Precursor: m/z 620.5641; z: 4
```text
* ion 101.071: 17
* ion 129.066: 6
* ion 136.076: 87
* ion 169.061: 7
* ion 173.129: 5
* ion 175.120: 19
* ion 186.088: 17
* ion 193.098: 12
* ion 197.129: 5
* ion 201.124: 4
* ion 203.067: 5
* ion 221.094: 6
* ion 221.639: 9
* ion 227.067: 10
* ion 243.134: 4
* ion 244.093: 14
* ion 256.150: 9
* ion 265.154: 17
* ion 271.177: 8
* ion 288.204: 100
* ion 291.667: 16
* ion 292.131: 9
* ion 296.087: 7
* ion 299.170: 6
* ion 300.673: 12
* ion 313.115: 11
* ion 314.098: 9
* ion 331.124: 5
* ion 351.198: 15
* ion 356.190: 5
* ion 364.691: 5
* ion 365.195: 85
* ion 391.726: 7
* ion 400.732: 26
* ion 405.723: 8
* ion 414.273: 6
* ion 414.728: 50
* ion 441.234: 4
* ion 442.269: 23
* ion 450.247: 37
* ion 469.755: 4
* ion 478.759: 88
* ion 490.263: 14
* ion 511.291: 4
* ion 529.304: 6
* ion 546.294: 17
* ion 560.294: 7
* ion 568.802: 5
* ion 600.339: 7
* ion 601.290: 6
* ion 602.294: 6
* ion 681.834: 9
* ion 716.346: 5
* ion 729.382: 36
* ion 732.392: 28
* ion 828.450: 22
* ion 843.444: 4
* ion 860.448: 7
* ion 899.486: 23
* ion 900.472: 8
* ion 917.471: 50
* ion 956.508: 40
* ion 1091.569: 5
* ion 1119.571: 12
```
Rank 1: (itraq8)-HSAEVAGYQDSIGQLESDLR
Estimated probability: 99%
Lower-ranked matches: none found
Mods: an iTRAQ 8-plex tag on the N-terminus | Molecular formula: C98[13C]7H167N30[15N]O38 | Calculated monoisotopic mass: 2478.2293 Da | Intensity explained: 88% | Backbone bonds with an ion: 15 of 19 | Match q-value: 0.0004 | Protein match: Alpha-internexin (Ina, P23565)
Assigned peaks: 288.204 is y_2, 478.759 is b_7(2+), 136.076 is immonium Y, 365.195 is b_4(2+), 917.471 is y_8, 414.728 is b_5(2+), 956.508 is b_7, 450.247 is b_6(2+), 729.382 is b_4, 732.392 is y_6, 899.486 is b_6, 442.269 is b_1, 828.450 is b_5, 175.120 is y_1, 265.154 is b_2(2+), 186.088 is GQ internal, 101.071 is immonium Q, 291.667 is b_3-H2O(2+), 244.093 is QD internal, 490.263 is y_4, 193.098 is GY-CO internal, 300.673 is b_3(2+), 1119.571 is b_8, 313.115 is QDS-H2O internal, 256.150 is b_2-H2O(2+), 292.131 is YQ internal, 221.639 is b_1(2+), 681.834 is b_10(2+), 271.177 is y_2-NH3, 405.723 is b_5-H2O(2+), 600.339 is b_3, 860.448 is y_7, 560.294 is b_8(2+), 129.066 is AG internal, 529.304 is b_2, 299.170 is IGQ internal, 221.094 is GY internal, 414.273 is a_1, 601.290 is y_5-H2O, 173.129 is SI-CO internal, 716.346 is b_11-H2O(2+), 203.067 is DS internal, 356.190 is b_4-H2O(2+), 331.124 is QDS internal, 1091.569 is a_8, 511.291 is b_2-H2O, 243.134 is LE internal, 201.124 is SI internal, 469.755 is b_7-H2O(2+)

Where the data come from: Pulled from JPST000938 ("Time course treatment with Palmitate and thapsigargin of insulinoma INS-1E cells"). The analysed material came from Rattus rattus. Rat INS-1E insulinoma cells were treated with palmitate or thapsigargin over a time course (0, 4, 16, 24 h) in biological duplicate, each set labelled with iTRAQ 8-plex. The study maps the beta-cell proteome response to lipotoxicity and ER stress. Conditions of this sample: material: INS-1E insulinoma cells; strain: INS-1E. Digestion of the proteins employed trypsin. Data were collected with HCD fragmentation on LTQ Orbitrap Velos.